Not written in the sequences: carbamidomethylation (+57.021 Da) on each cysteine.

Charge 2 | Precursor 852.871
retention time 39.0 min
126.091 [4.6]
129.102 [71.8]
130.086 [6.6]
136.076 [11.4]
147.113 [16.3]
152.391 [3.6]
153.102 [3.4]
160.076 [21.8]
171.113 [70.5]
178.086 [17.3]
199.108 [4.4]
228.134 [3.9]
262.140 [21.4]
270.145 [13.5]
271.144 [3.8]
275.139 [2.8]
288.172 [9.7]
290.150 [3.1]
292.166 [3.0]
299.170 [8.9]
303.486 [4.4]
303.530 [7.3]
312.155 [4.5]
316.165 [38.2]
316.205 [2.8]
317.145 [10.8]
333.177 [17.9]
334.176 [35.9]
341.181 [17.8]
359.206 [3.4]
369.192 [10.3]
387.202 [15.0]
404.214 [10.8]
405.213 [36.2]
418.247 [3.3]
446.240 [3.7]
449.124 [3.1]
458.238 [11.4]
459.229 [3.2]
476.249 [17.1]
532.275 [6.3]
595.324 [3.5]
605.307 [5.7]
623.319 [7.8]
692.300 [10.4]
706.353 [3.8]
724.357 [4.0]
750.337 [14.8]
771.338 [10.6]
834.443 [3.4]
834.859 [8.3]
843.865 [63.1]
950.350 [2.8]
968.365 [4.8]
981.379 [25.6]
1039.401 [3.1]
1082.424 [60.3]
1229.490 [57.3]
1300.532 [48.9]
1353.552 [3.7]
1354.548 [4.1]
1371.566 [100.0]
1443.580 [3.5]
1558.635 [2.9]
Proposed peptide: [+42.0106]-YKAAFTECCQAADK
Probability correct: 85%
Runners-up: something unlisted - 15%
Modified residues: acetylation on the N-terminus
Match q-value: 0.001
Protein's organism: Homo sapiens
Residues the ladder does not order: E7-C8
Annotated peaks: y1+ (147.113) | y2+ (262.140) | y3+ (333.177) | y4+ (404.214) | y5+ (532.275) | y6+ (692.300) | y8+ (981.379) | y9+ (1082.424) | y10+ (1229.490) | y11+ (1300.532) | y12+ (1371.566) | y13++ (750.337) | b2+ (334.176) | b3+ (405.213) | b4+ (476.249) | b5+ (623.319) | b13+ (1558.635) | y1-H2O+ (129.102) | y1-NH3+ (130.086) | y12-H2O+ (1353.552) | b2-H2O+ (316.165) | b3-H2O+ (387.202) | b4-H2O+ (458.238) | b5-H2O+ (605.307) | b6-H2O+ (706.353) | b11-H2O+ (1354.548) | a1+ (178.086) | a5+ (595.324) | precursor-H2O++ (843.865) | int AAF (290.150) | int KAAF (418.247) | int CCQ (449.124) | Imm-Y (136.076)

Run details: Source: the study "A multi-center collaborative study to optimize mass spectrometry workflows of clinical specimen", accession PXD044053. The sample originates from Homo sapiens. The protein sample was treated with trypsin for digestion. Precursors were fragmented using HCD.